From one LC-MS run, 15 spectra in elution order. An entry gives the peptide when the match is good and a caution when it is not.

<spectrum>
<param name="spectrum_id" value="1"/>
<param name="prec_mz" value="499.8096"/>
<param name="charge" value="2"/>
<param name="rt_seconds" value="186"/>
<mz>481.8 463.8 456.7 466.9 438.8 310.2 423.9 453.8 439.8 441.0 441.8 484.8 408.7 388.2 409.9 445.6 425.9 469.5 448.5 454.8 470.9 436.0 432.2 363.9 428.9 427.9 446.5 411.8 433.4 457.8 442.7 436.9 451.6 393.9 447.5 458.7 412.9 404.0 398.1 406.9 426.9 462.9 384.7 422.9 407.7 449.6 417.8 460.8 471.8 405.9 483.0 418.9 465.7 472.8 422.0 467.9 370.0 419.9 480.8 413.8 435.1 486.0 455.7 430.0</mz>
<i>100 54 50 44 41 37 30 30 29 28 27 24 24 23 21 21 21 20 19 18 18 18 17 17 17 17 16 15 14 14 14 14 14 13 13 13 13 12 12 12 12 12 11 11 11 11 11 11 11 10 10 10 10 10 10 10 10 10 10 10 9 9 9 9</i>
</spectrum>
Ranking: no reliable match

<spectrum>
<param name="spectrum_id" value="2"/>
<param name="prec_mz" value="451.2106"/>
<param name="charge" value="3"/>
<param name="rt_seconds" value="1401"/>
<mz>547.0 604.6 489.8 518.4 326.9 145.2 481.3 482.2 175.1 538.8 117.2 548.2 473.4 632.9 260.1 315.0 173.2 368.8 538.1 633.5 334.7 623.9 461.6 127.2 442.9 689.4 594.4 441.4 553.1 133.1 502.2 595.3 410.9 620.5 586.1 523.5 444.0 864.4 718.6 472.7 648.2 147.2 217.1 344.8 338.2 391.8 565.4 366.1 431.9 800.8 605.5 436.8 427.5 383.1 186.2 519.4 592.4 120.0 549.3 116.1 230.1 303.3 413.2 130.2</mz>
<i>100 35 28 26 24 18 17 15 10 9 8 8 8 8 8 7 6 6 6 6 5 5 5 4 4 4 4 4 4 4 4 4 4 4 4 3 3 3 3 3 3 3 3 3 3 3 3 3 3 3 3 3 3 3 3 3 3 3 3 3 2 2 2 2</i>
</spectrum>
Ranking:
- SGDGGPGC(cam)VSFRR	firm
Backbone bonds with an ion: 8 of 12; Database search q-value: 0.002; Species: Methylorubrum extorquens
Identified fragments: 117.2 is a2, 120.0 is immonium F, 145.2 is b2, 175.1 is y1, 260.1 is b3, 326.9 is y8^3+, 441.4 is y7^2+, 489.8 is y8^2+, 518.4 is y9^2+, 547.0 is y10^2+, 565.4 is y4, 604.6 is y11^2+, 632.9 is y12^2+

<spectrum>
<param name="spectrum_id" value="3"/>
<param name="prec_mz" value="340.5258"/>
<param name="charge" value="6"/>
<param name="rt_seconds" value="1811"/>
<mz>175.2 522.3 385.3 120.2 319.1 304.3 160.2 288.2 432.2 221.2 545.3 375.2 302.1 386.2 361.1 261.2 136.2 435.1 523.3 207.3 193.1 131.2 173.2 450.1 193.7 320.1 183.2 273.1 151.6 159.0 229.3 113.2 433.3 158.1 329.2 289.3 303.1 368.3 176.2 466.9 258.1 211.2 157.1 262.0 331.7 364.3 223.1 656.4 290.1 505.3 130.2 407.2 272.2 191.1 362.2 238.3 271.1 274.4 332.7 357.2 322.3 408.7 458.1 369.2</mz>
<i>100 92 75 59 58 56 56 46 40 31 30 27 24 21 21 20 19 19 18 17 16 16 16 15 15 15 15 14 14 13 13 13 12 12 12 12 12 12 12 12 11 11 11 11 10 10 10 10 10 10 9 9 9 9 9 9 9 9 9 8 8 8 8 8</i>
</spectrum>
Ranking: no peptide assigned

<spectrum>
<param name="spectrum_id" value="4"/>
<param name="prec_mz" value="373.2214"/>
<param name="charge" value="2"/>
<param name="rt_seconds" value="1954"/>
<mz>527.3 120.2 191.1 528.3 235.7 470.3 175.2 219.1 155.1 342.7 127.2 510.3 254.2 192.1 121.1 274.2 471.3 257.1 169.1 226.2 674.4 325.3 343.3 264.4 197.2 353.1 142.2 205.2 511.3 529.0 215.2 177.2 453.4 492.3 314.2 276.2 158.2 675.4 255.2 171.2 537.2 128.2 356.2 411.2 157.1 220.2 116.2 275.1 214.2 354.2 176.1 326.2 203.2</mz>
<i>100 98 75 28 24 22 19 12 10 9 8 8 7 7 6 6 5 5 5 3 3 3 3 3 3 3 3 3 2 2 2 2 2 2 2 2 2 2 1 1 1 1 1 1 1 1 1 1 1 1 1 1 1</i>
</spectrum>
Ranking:
- AFGPVVR	good
Backbone bonds with an ion: 5 of 6; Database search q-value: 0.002; Species: Methylorubrum extorquens
Identified fragments: 120.2 is immonium F, 175.2 is y1, 191.1 is a2, 219.1 is b2, 235.7 is y4^2+, 257.1 is y2-NH3, 274.2 is y2, 470.3 is y4, 471.3 is y4 iso1, 510.3 is y5-NH3, 511.3 is y5-NH3 iso1, 527.3 is y5, 528.3 is y5 iso1, 674.4 is y6, 675.4 is y6 iso1

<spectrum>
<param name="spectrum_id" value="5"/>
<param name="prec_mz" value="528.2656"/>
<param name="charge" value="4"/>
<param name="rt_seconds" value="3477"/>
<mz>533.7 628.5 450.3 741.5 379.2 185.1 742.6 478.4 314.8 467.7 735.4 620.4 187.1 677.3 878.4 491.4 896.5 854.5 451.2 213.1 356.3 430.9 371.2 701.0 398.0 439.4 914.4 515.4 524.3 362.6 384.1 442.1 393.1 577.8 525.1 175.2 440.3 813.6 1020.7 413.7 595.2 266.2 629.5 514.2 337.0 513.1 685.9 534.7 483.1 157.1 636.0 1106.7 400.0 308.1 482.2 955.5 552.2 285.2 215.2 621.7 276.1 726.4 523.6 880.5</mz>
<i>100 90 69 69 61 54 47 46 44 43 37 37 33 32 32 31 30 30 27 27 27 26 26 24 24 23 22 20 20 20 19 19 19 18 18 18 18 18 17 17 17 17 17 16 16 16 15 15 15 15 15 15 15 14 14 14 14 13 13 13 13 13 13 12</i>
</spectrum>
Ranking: none found

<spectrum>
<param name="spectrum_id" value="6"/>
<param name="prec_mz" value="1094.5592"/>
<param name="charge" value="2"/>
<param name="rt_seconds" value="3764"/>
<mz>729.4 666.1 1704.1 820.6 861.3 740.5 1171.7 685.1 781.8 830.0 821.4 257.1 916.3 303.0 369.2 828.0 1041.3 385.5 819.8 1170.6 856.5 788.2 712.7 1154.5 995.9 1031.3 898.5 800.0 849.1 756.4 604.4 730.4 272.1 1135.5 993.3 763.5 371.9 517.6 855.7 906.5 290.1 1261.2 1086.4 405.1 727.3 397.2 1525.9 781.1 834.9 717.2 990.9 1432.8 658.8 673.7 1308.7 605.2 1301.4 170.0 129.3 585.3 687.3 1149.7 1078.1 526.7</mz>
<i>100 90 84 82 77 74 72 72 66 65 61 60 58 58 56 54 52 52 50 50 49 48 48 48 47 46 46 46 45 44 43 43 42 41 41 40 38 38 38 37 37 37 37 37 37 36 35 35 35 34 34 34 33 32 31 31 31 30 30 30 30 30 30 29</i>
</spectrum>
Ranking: unidentified

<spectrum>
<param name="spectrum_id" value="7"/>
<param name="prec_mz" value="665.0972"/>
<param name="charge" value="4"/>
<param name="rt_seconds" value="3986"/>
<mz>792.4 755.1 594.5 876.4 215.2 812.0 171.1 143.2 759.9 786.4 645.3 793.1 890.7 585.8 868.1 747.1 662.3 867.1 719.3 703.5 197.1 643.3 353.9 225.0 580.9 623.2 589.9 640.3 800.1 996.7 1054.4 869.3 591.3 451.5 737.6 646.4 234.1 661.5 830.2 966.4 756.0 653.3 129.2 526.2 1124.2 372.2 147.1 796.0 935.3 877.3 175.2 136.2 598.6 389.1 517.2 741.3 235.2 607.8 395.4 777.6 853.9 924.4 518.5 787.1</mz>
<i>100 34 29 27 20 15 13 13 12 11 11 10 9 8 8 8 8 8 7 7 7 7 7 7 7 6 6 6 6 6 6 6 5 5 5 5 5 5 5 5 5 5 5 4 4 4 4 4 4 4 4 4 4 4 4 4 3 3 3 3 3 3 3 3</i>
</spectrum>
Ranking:
- AVIPGIDGAKFDELAGNAEKGC(cam)PISK	good
Backbone bonds with an ion: 8 of 25; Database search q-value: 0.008
Identified fragments: 143.2 is a2, 147.1 is y1, 171.1 is b2, 234.1 is y2, 643.3 is y6-H2O, 661.5 is y6, 737.6 is y14^2+, 759.9 is y22^3+, 792.4 is y23^3+, 996.7 is y19^2+

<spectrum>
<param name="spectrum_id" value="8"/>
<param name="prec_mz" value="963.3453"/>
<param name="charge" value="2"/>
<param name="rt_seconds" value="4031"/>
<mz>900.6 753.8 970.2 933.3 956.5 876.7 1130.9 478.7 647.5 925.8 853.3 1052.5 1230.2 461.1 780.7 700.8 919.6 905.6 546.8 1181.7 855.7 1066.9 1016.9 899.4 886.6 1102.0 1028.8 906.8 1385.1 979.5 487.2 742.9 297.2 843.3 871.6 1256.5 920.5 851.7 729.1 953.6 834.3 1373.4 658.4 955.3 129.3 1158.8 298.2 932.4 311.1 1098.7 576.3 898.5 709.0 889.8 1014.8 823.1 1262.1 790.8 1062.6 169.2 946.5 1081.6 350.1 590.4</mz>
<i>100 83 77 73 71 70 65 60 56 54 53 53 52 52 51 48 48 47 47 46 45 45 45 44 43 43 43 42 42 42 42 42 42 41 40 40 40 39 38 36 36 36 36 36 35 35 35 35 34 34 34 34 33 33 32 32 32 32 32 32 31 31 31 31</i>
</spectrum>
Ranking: unidentified

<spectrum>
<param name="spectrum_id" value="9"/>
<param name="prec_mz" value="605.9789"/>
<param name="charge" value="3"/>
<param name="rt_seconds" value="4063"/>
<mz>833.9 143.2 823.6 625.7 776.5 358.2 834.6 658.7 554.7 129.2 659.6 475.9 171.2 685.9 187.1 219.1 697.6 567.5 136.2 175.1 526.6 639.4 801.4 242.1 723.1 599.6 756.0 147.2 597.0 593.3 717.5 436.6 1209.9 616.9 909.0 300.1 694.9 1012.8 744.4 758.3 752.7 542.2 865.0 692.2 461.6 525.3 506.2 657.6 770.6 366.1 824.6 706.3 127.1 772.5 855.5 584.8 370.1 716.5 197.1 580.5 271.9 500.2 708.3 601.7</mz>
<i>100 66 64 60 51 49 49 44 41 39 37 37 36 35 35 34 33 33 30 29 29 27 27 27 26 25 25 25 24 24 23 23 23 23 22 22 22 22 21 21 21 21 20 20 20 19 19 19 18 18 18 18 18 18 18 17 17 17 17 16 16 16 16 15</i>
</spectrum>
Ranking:
- M(ox)VAELEDPYILIHEK	speculative
- SRKPNPSQHNTAEPPR	speculative
The evidence is split between these peptides.
Identified fragments, assuming the first: 129.2 is y1-H2O, 136.2 is immonium Y, 147.2 is y1, 219.1 is a2, 300.1 is b3-H2O or y7-H2O^3+, 542.2 is b5-H2O, 580.5 is b10-H2O^2+, 639.4 is y5, 752.7 is y6, 1012.8 is y8

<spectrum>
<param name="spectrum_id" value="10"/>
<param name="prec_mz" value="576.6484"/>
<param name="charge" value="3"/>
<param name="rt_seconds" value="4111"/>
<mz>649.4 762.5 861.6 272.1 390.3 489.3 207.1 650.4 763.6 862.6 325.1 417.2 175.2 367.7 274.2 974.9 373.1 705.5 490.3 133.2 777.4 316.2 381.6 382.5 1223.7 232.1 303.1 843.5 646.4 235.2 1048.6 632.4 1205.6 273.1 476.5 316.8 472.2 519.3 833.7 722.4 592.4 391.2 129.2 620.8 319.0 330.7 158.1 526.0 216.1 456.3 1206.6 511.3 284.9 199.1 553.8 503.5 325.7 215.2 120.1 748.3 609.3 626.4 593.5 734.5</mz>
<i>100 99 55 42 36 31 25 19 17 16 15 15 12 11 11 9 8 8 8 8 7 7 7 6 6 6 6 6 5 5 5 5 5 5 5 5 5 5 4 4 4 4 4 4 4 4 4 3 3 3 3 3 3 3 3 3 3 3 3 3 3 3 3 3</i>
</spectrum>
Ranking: no confident match

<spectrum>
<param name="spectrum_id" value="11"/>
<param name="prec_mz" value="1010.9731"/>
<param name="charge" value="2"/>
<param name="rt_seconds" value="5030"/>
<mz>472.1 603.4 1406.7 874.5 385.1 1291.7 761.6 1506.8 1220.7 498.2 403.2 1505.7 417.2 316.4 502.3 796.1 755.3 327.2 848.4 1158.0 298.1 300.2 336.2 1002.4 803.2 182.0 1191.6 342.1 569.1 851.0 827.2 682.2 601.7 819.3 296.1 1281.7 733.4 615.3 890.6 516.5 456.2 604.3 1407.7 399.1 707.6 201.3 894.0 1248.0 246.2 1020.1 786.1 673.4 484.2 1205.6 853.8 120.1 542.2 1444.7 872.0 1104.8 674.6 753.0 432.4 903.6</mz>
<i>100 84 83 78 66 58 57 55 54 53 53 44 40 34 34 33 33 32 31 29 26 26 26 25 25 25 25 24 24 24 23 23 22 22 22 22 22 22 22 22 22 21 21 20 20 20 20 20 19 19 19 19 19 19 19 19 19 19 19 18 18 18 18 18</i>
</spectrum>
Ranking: no confident match

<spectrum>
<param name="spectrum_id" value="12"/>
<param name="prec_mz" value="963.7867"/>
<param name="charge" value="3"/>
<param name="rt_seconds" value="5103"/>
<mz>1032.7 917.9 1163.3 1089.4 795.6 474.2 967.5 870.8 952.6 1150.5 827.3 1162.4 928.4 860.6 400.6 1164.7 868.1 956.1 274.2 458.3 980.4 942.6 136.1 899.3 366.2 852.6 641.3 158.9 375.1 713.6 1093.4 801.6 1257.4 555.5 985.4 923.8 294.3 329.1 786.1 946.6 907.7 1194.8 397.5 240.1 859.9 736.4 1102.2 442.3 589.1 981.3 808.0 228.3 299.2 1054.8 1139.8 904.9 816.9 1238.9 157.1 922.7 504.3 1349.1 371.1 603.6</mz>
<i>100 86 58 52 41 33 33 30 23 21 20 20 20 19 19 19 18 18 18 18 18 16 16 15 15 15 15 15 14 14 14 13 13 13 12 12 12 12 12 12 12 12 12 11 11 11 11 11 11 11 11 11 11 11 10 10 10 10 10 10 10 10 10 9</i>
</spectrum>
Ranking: no confident match

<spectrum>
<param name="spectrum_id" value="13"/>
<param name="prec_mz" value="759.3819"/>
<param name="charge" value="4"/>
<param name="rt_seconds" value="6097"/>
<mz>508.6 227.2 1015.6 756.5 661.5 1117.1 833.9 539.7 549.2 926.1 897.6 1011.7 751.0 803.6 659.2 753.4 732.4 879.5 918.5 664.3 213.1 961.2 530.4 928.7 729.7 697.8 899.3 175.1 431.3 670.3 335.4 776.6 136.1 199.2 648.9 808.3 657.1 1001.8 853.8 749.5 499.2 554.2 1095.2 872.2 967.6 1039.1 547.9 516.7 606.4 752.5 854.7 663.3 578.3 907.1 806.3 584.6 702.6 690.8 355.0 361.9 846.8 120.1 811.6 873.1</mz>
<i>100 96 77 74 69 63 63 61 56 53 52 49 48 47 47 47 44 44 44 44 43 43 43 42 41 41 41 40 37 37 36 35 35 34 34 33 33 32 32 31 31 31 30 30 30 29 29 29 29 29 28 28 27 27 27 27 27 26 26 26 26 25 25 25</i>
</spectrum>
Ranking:
- LLGFDSFAHLKLDDTMAGSPDAAMELLR	good
Backbone bonds with an ion: 10 of 27; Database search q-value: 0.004
Identified fragments: 120.1 is immonium F, 175.1 is y1, 199.2 is a2, 227.2 is b2, 431.3 is b4, 530.4 is y4, 606.4 is b11-H2O^2+, 661.5 is y5, 729.7 is b13^2+, 752.5 is a7 or y21^3+, 803.6 is y7, 846.8 is y16^2+, 918.5 is y8, 1015.6 is y9

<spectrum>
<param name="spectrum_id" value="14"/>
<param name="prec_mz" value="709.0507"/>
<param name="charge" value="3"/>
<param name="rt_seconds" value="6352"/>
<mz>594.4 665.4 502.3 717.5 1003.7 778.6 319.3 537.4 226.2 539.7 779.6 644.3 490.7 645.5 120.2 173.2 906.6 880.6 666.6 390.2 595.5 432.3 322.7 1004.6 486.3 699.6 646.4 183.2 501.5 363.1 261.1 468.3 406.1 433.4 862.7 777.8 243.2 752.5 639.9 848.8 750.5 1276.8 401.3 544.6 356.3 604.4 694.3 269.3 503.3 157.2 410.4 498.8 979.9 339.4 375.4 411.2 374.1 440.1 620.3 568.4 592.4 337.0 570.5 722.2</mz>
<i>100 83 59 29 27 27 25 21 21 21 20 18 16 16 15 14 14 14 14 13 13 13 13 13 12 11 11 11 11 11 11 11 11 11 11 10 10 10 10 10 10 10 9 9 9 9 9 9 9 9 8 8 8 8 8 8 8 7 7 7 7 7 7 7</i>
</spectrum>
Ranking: no peptide assigned

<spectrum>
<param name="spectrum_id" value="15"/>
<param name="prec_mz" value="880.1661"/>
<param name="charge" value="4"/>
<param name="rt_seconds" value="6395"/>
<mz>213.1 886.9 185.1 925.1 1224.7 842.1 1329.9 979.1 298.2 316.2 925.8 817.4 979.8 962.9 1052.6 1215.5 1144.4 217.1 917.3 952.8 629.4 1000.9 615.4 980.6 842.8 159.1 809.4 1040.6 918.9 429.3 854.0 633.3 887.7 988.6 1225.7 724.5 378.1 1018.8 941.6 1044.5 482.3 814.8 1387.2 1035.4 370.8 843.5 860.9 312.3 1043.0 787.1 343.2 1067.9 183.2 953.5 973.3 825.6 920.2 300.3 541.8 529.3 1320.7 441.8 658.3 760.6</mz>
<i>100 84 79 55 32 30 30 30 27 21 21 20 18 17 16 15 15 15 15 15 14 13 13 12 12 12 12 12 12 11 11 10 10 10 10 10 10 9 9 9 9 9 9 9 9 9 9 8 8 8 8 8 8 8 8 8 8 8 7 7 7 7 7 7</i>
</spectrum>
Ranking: no reliable match

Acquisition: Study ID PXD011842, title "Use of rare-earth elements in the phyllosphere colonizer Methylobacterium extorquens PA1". The sample was taken from Methylorubrum extorquens PA1. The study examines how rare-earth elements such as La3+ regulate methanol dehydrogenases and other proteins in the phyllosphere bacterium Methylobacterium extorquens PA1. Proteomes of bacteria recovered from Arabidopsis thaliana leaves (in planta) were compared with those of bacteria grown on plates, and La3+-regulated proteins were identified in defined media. Recorded for this sample: strain: PA1; material: bacterial cells. The enzyme used for digestion was trypsin. For these measurements the instrument was Orbitrap Fusion and fragmentation was done by HCD. Expect fragment mass errors of up to 0.5 m/z.